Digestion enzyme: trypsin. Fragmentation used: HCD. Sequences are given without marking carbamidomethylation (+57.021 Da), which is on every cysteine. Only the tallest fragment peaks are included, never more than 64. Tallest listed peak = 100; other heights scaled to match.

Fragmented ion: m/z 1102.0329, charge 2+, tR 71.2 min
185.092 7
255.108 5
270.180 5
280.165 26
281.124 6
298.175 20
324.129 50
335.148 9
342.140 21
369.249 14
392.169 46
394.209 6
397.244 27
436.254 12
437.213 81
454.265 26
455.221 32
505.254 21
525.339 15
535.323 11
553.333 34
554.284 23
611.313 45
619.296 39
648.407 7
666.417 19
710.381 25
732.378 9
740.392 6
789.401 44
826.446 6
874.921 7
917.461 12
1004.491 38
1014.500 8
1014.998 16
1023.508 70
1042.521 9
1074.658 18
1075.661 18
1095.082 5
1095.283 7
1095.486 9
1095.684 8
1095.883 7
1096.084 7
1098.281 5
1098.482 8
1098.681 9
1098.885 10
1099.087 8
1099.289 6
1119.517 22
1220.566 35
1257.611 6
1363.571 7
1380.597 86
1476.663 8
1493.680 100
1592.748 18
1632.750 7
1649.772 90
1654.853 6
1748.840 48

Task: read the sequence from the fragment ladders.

The precursor, m/z 1102.0329 with charge state 2+, has neutral mass 2202.051 Da.

y ladder, starting at 19.018 for water plus a proton, read from the C-terminus:
y2 335.148: +316.130 = possibly C(+57.02) + R
y3 392.169: +57.021 = G
y4 505.254: +113.085 = L/I
y5 619.296: +114.042 = N
y6 732.378: +113.082 = L/I
y7 789.401: +57.023 = G
y8 917.461: +128.060 = Q
y9 1004.491: +87.030 = S
y10 1119.517: +115.026 = D
y11 1220.566: +101.049 = T
y12 1380.597: +160.031 = C(+57.02)
y13 1493.680: +113.083 = L/I
y14 1592.748: +99.068 = V
y15 1649.772: +57.024 = G
y16 1748.840: +99.068 = V
The whole peptide (MH+) lies 454.22 above the last y ion, matching a gap, not read here

b ions: N-terminus first, starting mass one proton (1.007):
b? 255.108: +254.101 = a gap, not read here
b? 342.140: +87.032 = S
b? 455.221: +113.081 = L/I
b? 611.313: +156.092 = possibly R, or G + V
b? 710.381: +99.068 = V

These singly charged ions give only part of the sequence: <254.101>SLVGVLCTDSQGLNLG<316.130>. L stands for leucine or isoleucine, which have the same mass.

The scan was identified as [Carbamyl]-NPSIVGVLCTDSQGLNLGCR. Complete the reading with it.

254.101 Da is [Carbamyl]-NP, whose residues add up to 254.102.
316.130 Da is C[Carbamidomethyl]R, whose residues add up to 316.132.
Whole peptide: calculated 2202.052 Da, measured 2202.051.

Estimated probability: 99%
Explained peaks:
- 335.148: y2+
- 392.169: y3+
- 505.254: y4+
- 619.296: y5+
- 732.378: y6+
- 789.401: y7+
- 917.461: y8+
- 1004.491: y9+
- 1119.517: y10+
- 1220.566: y11+
- 1380.597: y12+
- 1493.680: y13+
- 1592.748: y14+
- 1649.772: y15+
- 1748.840: y16+
- 874.921: y16++
- 1023.508: y19++
- 255.108: b2+
- 342.140: b3+
- 455.221: b4+
- 611.313: b6+
- 710.381: b7+
- 1363.571: y12-NH3+
- 1476.663: y13-NH3+
- 1632.750: y15-NH3+
- 1014.500: y19-H2O++
- 1014.998: y19-NH3++
- 324.129: b3-H2O+
- 437.213: b4-H2O+
- 185.092: internal-PS
- 270.180: internal-IVG
- 280.165: internal-PSI-H2O
- 298.175: internal-PSI
- 369.249: internal-IVGV
- 397.244: internal-PSIV
- 454.265: internal-PSIVG
- 553.333: internal-PSIVGV